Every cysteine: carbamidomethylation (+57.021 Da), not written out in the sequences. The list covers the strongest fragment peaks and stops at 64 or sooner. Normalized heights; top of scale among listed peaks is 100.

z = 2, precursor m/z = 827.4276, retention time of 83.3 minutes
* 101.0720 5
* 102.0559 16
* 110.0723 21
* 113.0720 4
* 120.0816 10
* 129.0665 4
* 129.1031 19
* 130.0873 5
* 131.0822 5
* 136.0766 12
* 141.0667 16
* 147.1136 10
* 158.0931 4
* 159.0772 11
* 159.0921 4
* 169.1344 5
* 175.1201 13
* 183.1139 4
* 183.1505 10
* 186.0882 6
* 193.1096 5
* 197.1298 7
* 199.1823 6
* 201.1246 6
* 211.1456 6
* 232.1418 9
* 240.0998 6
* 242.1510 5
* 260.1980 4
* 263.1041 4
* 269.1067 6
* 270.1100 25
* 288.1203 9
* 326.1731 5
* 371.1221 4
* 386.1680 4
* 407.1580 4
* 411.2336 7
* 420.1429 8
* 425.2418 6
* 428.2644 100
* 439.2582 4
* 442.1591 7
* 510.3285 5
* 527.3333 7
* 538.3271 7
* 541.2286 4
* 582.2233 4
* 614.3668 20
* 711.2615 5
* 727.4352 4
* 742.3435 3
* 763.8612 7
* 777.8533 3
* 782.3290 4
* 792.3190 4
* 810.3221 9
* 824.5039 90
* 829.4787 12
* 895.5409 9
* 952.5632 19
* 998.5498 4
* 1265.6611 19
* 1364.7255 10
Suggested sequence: [Acetyl]-TEVNDTGAPISVPVGR
Assignment confidence: firm, 99%
PTMs: acetylation on the N-terminus
Theoretical neutral mass: 1652.8370 Da
Mass error: +2.2 ppm
Matched intensity: 59%
Bond coverage: 8 of 15
Residues whose order the peaks leave open: T1-T6, P9-I10, P13-V14
Matched peaks: y1 = 175.1201 | y2 = 232.1418 | y4 = 428.2644 | y5 = 527.3333 | y6 = 614.3668 | y8 = 824.5039 | y9 = 895.5409 | y10 = 952.5632 | y1-17 = 158.0931 | y4-17 = 411.2336 | y13-17 = 1265.6611 | y14-17 = 1364.7255 | int GA-28 = 101.0720 | int GA = 129.0665 | int TG-28 = 131.0822 | int TG-18 = 141.0667 | int TG = 159.0772 | int VP-28 = 169.1344 | int IS-18 = 183.1139 | int PI-28 = 183.1505 | int VP = 197.1298 | int IS = 201.1246 | int PI = 211.1456 | imm E = 102.0559

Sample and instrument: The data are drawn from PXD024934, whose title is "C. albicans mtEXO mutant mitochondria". Sample: Candida albicans. The sample: material: isolated mitochondria; extract: FASP trypsin digest. Protein digestion was performed with trypsin. MS/MS on LTQ Orbitrap Elite, fragmentation by HCD.